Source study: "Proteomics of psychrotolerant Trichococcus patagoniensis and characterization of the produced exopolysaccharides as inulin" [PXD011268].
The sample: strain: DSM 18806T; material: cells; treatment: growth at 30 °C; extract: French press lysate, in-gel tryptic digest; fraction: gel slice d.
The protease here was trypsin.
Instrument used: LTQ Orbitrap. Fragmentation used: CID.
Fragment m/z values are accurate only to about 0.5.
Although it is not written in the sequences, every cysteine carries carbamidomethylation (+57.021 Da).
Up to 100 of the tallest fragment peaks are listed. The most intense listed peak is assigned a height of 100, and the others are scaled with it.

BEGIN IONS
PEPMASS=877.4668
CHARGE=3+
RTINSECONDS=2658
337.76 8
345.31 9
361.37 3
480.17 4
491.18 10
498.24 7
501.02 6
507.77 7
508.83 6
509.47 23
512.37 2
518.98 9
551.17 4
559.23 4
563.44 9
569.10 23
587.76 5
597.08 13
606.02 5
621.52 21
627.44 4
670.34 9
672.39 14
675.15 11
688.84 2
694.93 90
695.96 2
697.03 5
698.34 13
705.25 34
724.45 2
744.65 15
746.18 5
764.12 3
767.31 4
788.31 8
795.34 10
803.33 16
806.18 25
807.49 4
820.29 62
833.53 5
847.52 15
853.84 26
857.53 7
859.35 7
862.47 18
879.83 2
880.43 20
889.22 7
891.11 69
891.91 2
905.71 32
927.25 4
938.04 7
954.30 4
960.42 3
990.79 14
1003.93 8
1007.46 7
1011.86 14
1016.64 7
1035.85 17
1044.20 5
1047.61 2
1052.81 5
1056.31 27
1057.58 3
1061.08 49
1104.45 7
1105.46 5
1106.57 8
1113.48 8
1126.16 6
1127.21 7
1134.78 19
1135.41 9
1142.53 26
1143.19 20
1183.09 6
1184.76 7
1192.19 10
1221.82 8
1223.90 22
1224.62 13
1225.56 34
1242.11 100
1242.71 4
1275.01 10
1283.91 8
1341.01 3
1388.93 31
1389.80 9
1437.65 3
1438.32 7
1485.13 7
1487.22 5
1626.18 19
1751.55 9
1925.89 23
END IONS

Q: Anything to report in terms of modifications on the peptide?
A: No, none to report.

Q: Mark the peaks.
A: {"y4-H2O or a4": 491.18, "b4": 518.98, "y11(2+)": 597.08, "b5": 606.02, "b13(2+)": 670.34, "y13(2+)": 694.93, "y6": 705.25, "y14(2+)": 744.65, "y7-NH3": 803.33, "y7": 820.29, "y8": 891.11, "b18(2+)": 905.71, "b9-H2O": 927.25, "b20(2+)": 1011.86, "y21(2+)": 1056.31, "b21(2+)": 1061.08, "b22-H2O(2+)": 1126.16, "b22(2+)": 1134.78, "b12-H2O": 1224.62, "y13": 1388.93, "y13 iso1": 1389.80, "b19": 1925.89}

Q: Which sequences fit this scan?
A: EILYSPANGVVVPVSDVADPVFSQK (confidence 0.99)

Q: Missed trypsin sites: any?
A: Missed sites: 0.

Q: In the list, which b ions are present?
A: b4, b5, b13, b18, b19, b20, b21 and b22.